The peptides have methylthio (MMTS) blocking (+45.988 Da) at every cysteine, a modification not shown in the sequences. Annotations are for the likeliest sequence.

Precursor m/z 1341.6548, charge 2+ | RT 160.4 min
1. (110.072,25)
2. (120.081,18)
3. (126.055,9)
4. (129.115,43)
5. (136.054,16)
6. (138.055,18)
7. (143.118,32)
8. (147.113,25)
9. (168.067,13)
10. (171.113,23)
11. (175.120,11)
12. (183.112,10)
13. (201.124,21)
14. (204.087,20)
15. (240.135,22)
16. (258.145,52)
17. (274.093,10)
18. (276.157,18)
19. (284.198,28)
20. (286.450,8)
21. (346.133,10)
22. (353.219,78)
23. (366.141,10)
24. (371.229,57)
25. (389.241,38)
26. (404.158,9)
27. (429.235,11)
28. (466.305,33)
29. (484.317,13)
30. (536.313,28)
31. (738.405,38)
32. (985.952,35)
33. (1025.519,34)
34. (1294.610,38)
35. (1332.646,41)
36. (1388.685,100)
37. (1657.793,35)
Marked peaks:
147.113 → y1
276.157 → y2
389.241 → y3
536.313 → y4
738.405 → y6
1025.519 → y9
1294.610 → y12
985.952 → y17 2+
171.113 → b2
284.198 → b3
371.229 → b4
484.317 → b5
1388.685 → b12
1657.793 → b15
258.145 → y2-H2O
353.219 → b4-H2O
466.305 → b5-H2O
143.118 → a2
1332.646 → precursor-H2O 2+
183.112 → int IS-H2O
201.124 → int IS
429.235 → int SILD
120.081 → imm. F
129.115 → imm. R
Best hit: GIISILDEECLRPGDATDTTFLEK, almost certain, 99%
Modified residues: only the fixed ones | Share of listed intensity explained: 83% | Backbone bonds with an ion: 12 of 23 | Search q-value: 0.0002 | From protein: Unconventional myosin-Ic (MYO1C, Q5ZLA6) | Position in protein: 454-477 | Protein's organism: Gallus gallus | Observed mass: 2681.295 Da

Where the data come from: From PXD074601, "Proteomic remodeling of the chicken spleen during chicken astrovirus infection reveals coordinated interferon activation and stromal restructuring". Sample source (organism): Gallus gallus. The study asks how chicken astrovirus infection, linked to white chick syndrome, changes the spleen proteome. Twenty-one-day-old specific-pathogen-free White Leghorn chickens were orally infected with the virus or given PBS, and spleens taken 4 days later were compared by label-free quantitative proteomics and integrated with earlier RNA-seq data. Sample conditions: strain: specific-pathogen-free White Leghorn; material: spleen; time: 4 days post-infection. Digestion protease: trypsin. Measured on Q Exactive.